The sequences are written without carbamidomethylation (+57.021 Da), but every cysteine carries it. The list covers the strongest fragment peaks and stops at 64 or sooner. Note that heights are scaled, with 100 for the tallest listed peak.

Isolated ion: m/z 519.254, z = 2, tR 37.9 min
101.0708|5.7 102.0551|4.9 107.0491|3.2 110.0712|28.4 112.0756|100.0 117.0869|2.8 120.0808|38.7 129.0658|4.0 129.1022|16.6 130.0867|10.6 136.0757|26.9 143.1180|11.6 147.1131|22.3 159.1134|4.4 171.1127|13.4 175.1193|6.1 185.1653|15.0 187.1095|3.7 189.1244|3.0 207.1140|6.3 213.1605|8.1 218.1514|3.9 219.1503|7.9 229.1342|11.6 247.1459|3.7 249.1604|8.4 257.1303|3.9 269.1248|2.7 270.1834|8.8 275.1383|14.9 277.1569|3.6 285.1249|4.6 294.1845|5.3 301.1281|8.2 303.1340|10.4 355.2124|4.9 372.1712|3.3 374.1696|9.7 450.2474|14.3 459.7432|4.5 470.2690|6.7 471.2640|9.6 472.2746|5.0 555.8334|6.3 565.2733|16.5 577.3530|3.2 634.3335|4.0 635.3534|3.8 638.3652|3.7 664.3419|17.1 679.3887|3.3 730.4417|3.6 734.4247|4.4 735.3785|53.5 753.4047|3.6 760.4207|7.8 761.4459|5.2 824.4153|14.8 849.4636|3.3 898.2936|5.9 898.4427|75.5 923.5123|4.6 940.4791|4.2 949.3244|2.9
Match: (+42.01)-PYAVDFQR
Est. probability: 0.99
Alternative assignments: none found
Modified residues: acetylation on the N-terminus | Chemical formula: C48H68N12O14 | Protein match: 1,4-alpha-glucan-branching enzyme (GBE1, Q04446) | Position in protein: 40-47 | Residues the ladder does not order: F6-Q7
Peak identities: imm(Q) at 101.0708; a1 at 112.0756; imm(F) at 120.0808; imm(Y) at 136.0757; int AV-28 at 143.1180; int AV at 171.1127; y1 at 175.1193; a2 at 275.1383; b2-18 at 285.1249; b2 at 303.1340; b3 at 374.1696; y3 at 450.2474; y4 at 565.2733; y5 at 664.3419; y6 at 735.3785; y7 at 898.4427

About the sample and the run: Organism(s): Homo sapiens. Digestion was done with trypsin. Precursor fragmentation: HCD.